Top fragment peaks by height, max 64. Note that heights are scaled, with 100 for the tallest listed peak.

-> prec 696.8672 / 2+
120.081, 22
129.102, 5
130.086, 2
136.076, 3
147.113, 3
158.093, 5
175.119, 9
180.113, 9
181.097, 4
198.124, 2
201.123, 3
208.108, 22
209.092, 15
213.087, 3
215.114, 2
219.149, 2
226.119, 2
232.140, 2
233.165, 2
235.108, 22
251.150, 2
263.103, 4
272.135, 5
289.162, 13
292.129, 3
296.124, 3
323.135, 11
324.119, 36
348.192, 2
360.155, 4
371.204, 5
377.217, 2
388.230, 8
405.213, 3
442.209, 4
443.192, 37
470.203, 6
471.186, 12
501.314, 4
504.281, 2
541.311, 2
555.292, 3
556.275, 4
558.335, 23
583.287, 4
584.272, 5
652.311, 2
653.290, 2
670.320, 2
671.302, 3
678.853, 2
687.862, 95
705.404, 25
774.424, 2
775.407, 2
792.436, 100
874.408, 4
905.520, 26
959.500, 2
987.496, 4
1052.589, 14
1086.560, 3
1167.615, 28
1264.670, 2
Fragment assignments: 792.436: y8, 687.862: parent-18^2+, 324.119: b3-17, 1167.615: y11, 905.520: y9, 705.404: y7, 558.335: y6, 120.081: imm F, 235.108: int. SF, 208.108: b2-18, 209.092: b2-17, 1052.589: y10, 289.162: y3, 471.186: b4-17, 323.135: b3-18, 175.119: y1, 388.230: y4, 470.203: b4-18, 272.135: y3-17, 158.093: y1-17, 584.272: b5-17, 371.204: y4-17, 874.408: b8-18, 987.496: b9-18, 360.155: int. PDF, 263.103: int. DF, 501.314: y5, 583.287: b5-18, 213.087: int. PD, 405.213: int. ISFG, 1086.560: b10-18, 201.123: int. IS, 292.129: int. SFG, 671.302: b6-17, 1264.670: y12, 226.119: b2, 774.424: y8-18, 232.140: y2, 775.407: y8-17, 215.114: y2-17, 348.192: int. FIS, 541.311: y6-17, 198.124: a2, 670.320: b6-18
Likeliest peptide: QPDFISFGLVGGR (prob. 0.99)
Modified residues: none
Molecular formula: C64H97N17O18
Error: +0.1 ppm
Matched intensity: 86%
Bond coverage: 12 of 12
Precursor neutral mass: 1391.720 Da

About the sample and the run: The sample was taken from Homo sapiens. Sample details: clinical group: histologically normal; time: adult; material: colon; extract: basic reversed-phase peptide fractionation; method: basic reversed-phase fractionation, LTQ Orbitrap Elite; fraction: 03. The peptides come from proteins digested with trypsin. The method of fragmentation was HCD.